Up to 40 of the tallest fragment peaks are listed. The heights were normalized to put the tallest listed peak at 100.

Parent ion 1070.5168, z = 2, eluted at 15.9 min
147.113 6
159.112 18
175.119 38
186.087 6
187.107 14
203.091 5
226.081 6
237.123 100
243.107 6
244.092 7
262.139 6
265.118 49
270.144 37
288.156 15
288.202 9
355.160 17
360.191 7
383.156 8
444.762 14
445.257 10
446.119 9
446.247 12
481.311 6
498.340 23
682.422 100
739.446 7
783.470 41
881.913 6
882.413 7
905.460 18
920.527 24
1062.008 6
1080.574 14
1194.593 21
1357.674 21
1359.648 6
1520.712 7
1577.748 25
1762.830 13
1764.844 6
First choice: TYIGQGYYNC[+57.0215]HTPSPILR
ID confidence: very high, 99%
Modifications: carbamidomethylation on C10; Chemical formula: C96H142N26O28S; Calculated monoisotopic mass: 2139.0208 Da; Matched intensity: 69%; Cleavages seen: 12 of 17; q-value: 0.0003; Neutral mass: 2139.019 Da; Residues whose order the peaks leave open: T1-Y2, G4-Q5, N9-C10, P13-S14, P15-I16
Assignments: 175.12 = y1 | 288.20 = y2 | 498.34 = y4 | 682.42 = y6 | 783.47 = y7 | 920.53 = y8 | 1194.59 = y10 | 1357.67 = y11 | 1520.71 = y12 | 1577.75 = y13 | 1762.83 = y15 | 881.91 = y15++ | 265.12 = b2 | 481.31 = y4-NH3 | 360.19 = b3-H2O | 237.12 = a2 | 1062.01 = prec-NH3++ | 186.09 = internal-GQ | 243.11 = internal-GQG | 882.41 = y15++ M+1

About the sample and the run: Proteolytic enzyme: trypsin. Fragment spectra were generated by HCD and measured on Q Exactive.